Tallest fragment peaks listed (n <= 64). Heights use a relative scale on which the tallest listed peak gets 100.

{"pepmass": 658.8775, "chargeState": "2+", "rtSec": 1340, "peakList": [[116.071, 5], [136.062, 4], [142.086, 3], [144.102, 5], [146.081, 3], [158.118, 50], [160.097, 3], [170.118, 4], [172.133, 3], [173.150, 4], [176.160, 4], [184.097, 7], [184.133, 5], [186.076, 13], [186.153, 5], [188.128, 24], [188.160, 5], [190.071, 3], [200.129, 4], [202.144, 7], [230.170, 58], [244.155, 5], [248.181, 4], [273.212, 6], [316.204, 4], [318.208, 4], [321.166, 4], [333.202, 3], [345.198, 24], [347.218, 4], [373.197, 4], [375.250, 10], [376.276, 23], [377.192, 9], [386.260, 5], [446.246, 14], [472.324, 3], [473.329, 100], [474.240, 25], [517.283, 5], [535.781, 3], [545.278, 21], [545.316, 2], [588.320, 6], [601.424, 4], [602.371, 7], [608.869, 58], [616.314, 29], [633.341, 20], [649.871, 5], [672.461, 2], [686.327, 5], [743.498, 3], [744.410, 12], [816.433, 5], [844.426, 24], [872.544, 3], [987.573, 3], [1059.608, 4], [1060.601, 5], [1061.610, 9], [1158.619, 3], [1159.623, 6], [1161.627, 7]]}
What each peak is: y1 376.276, y2 473.329, b1 345.198, b2 474.240, b3 545.278, b4 616.314, b5 844.426, a2 446.246, a3 517.283, a4 588.320, a5 816.433, precursor-H2O²⁺ 649.871, whole tag 230.170
Potential peptides: {"[TMT6plex]-DEAAK[Succinyl]PK[TMT6plex]": 0.90}
Mods: a TMT 6/10/11-plex tag on the N-terminus, succinylation on K5 and a TMT 6/10/11-plex tag on K7
Elemental formula: C52[13C]8H99N11[15N]2O19
Monoisotopic mass: 1315.7389 Da
Error: +1.2 ppm
Protein match: Titin (Ttn, A2ASS6)
Residues: 12853-12859
Species: Mus musculus
Neutral mass: 1315.740 Da
Stretches of unproven order: none

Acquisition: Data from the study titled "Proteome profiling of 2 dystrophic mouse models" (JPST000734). Sample species: Mus musculus. Sample details: strain: C57BL/6 background; material: tibialis anterior muscle; health: mixed: healthy and Duchenne muscular dystrophy models; multiplexed genotypes: wild type, mdx, mdx52 (3 mice each); fraction: IEF fraction 24. The peptides come from proteins digested with trypsin. Fragmentation: HCD; instrument: Q Exactive.